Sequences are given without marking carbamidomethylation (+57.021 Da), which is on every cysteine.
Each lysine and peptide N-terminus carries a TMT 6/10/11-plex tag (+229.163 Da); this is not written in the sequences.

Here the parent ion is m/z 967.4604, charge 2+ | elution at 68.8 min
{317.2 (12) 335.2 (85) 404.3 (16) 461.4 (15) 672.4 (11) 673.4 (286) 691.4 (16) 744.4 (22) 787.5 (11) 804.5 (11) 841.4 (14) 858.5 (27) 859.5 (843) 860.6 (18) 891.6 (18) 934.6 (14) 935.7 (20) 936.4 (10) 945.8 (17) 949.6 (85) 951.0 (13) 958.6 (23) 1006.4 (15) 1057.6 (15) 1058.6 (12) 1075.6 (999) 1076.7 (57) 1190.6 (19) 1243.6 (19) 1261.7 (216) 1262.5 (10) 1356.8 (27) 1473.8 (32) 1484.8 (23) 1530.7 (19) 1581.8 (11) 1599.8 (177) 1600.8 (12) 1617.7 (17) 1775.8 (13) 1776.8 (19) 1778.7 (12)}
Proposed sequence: SSGPDADPSSLLQDCR 99%
Molecular formula: C75[13C]4H129N22[15N]O31S | Share of listed intensity explained: 87% | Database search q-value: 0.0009 | Protein match: E3 ubiquitin-protein ligase UBR5 (UBR5, O95071) | Location: 694-709 | Species: Homo sapiens | Peptide ends: one end was not made by the enzyme | Order taken from the database: S1-S2, P4-D5, P8-S10, C15-R16
Fragment annotation:
{317.2 (12)(?) 335.2 (85)(y(2)) 404.3 (16)(b(2)) 461.4 (15)(?) 672.4 (11)(?) 673.4 (286)(b(5)) 691.4 (16)(y(5)) 744.4 (22)(b(6)) 787.5 (11)(?) 804.5 (11)(y(6)) 841.4 (14)(?) 858.5 (27)(?) 859.5 (843)(b(7)) 860.6 (18)(b(7) iso1) 891.6 (18)(?) 934.6 (14)(?) 935.7 (20)(?) 936.4 (10)(?) 945.8 (17)(?) 949.6 (85)(?) 951.0 (13)(?) 958.6 (23)(precursor-H2O++) 1006.4 (15)(?) 1057.6 (15)(y(9)-H2O) 1058.6 (12)(?) 1075.6 (999)(y(9)) 1076.7 (57)(y(9) iso1) 1190.6 (19)(?) 1243.6 (19)(?) 1261.7 (216)(y(11)) 1262.5 (10)(?) 1356.8 (27)(b(12)) 1473.8 (32)(y(13)) 1484.8 (23)(b(13)) 1530.7 (19)(?) 1581.8 (11)(b(14)-H2O) 1599.8 (177)(b(14)) 1600.8 (12)(?) 1617.7 (17)(?) 1775.8 (13)(?) 1776.8 (19)(?) 1778.7 (12)(?)}

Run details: The sample comes from Homo sapiens. Sample conditions: run type: fraction series; strain: Jurkat; material: cells; health: T-cell acute lymphoblastic leukemia cell line; time: 4 hours; tmt channels: vehicle (DMSO) x3, ALV1 1 µM, ALV2 1 µM; fraction: 22. The proteins were cleaved with trypsin. Setup: Orbitrap Fusion Lumos, CID. Low-resolution MS/MS; allow 0.5 m/z on fragment masses.